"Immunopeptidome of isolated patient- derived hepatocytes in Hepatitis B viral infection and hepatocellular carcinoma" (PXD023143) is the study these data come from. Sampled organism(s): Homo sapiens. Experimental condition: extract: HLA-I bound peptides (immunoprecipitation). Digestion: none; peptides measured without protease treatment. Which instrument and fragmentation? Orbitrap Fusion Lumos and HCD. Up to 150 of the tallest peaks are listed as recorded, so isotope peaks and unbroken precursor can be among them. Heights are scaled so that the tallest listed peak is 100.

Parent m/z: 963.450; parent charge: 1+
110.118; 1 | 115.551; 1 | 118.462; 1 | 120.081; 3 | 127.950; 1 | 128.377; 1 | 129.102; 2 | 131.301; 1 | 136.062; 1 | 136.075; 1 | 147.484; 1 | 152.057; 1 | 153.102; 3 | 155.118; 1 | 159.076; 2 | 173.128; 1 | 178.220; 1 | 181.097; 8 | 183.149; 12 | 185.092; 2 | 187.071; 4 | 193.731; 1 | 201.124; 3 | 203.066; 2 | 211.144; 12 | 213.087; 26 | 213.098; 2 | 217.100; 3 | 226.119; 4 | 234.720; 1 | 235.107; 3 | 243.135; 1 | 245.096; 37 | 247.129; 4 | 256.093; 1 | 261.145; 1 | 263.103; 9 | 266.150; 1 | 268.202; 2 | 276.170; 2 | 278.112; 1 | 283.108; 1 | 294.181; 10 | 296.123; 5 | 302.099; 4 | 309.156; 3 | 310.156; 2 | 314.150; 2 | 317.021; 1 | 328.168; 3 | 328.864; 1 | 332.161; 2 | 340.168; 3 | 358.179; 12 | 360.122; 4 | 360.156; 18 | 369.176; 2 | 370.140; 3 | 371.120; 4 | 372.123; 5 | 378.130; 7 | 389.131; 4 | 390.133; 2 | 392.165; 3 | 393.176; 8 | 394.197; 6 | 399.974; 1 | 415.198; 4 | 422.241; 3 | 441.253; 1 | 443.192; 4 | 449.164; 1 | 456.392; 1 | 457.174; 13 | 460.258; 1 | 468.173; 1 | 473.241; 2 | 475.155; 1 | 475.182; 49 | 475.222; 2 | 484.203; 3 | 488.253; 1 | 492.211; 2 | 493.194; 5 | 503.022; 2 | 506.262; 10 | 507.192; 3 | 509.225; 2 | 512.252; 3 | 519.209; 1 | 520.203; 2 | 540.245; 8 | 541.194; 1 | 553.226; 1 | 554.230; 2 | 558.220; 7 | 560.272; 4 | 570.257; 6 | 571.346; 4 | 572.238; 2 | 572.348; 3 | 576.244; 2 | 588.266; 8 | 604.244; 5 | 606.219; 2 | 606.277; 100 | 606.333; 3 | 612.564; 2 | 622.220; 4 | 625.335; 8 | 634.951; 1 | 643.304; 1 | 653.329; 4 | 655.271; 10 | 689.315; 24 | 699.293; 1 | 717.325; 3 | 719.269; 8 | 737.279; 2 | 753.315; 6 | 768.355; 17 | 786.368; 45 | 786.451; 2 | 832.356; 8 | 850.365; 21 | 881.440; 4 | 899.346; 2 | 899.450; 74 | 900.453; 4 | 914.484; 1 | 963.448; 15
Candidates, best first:
1) IPM(ox)PDFDL (99%)
PTMs: oxidation on M3 | Monoisotopic mass: 962.4419 Da | Explained intensity: 62% | Bonds covered: 7 of 7 | Protein match: Neuroblast differentiation-associated protein AHNAK (AHNAK, Q09666) | Protein positions: 2963-2970 | Observed mass: 962.443 Da | Stretches of unproven order: none
Fragment annotation: 120.081 [imm. F], 183.149 [a2], 211.144 [b2], 247.129 [y2], 294.181 [b3-CH4SO], 358.179 [b3], 360.122 [internal M(ox)PD], 360.156 [internal PDF], 378.130 [internal DFD], 394.197 [y3], 457.174 [internal PM(ox)PD], 475.182 [internal PDFD], 506.262 [b5-CH4SO], 507.192 [internal M(ox)PDF], 509.225 [y4], 570.257 [b5], 588.266 [y5-H2O], 604.244 [internal PM(ox)PDF], 606.277 [y5], 653.329 [b6-CH4SO], 689.315 [y6-CH4SO], 717.325 [b6], 719.269 [internal PM(ox)PDFD], 753.315 [y6], 768.355 [b7-CH4SO], 786.368 [y7-CH4SO], 832.356 [b7], 850.365 [y7], 899.450 [parent-CH4SO], 900.453 [parent-CH4SO isotope], 963.448 [parent]